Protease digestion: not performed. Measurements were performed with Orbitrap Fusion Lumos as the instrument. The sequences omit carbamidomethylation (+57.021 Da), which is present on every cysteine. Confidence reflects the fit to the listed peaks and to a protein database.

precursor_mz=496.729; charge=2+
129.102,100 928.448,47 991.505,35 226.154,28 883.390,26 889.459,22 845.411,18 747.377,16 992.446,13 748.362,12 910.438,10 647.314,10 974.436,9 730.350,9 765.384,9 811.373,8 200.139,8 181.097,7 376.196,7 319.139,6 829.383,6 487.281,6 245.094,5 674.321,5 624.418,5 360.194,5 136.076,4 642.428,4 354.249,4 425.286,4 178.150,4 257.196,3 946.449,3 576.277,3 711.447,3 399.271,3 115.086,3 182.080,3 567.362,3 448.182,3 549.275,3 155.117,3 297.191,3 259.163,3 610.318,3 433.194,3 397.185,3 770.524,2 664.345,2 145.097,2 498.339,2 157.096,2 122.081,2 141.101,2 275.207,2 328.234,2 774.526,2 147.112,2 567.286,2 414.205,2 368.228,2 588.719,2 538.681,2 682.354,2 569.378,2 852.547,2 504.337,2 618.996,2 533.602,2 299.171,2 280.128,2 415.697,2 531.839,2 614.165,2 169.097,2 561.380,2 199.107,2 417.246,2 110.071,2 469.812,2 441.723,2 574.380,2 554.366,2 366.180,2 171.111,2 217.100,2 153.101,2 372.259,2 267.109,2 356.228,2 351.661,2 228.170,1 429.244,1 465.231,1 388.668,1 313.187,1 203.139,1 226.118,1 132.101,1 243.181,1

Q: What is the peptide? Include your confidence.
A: M(ox)PTAKEHY
Confidence in the match: firm, 99%

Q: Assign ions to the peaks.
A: {"182.080": "y1 +Y", "319.139": "y2 +H", "448.182": "y3 +E", "576.277": "y4 +K", "647.314": "y5 +A", "748.362": "y6 +T", "845.411": "y7 +P", "245.094": "b2 +M(ox)P", "674.321": "b6", "811.373": "b7 +H", "280.128": "y4-NH3(2+)", "730.350": "y6-H2O", "414.205": "y7-H2O(2+)", "181.097": "b2-CH4SO", "610.318": "b6-CH4SO", "747.377": "b7-CH4SO", "397.185": "b7-H2O(2+)", "217.100": "a2", "992.446": "prec", "110.071": "imm(H)", "136.076": "imm(Y)"}

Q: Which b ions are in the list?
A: b2, b6 and b7.

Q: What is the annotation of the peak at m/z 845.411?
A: m/z 845.411 is assigned as y7, that is, the last 7 residues (PTAKEHY), charge 1+.

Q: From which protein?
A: Ankyrin repeat domain-containing protein 17 (ANKRD17, O75179, Homo sapiens), residues 2031 to 2038.